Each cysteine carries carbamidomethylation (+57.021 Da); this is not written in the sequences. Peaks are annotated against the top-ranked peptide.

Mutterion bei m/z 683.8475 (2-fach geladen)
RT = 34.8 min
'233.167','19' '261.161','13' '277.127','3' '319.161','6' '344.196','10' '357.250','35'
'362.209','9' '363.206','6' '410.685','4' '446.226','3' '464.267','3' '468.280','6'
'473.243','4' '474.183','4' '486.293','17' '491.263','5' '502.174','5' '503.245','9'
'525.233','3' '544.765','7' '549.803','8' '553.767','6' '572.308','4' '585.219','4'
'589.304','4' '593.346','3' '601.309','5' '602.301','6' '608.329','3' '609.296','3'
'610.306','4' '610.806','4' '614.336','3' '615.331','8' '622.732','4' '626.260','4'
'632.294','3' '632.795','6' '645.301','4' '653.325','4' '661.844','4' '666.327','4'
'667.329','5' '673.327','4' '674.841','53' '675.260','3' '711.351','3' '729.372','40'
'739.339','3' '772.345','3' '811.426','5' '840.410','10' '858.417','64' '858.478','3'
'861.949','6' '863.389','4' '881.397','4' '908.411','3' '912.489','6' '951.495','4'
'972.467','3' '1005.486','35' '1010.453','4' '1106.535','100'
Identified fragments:
  357.25 y3 +PIK
  486.29 y4 +E
  615.33 y5 +E
  858.42 y7 +QD
  1005.49 y8 +F
  503.25 y8(2+)
  1106.54 y9 +T
  553.77 y9(2+)
  610.31 y10(2+) +L
  261.16 b2 +FL
  362.21 b3 +T
  881.40 b7
  1010.45 b8 +E
  468.28 y4-H2O
  840.41 y7-H2O
  544.77 y9-H2O(2+)
  601.31 y10-H2O(2+)
  344.20 b3-H2O
  491.26 b4-H2O
  863.39 b7-H2O
  233.17 a2
  674.84 parent-H2O(2+)
  502.17 internal-QDEE
  610.81 y10(2+) 13C
Candidates, best first:
1) FLTFQDEEPIK (prob. 99%)
Modifications: none; Molecular formula: C64H95N13O20; Precursor error: -0.9 ppm; Bond coverage: 7 of 10; Residues the ladder does not order: Q5-D6, P9-K11

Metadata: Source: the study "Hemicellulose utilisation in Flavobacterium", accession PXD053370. The sample material stems from Flavobacterium sp. F52. Conditions of this sample: material: whole cells; medium: minimal A medium with glucose. The peptides result from digestion with trypsin. Instrument | Orbitrap Fusion.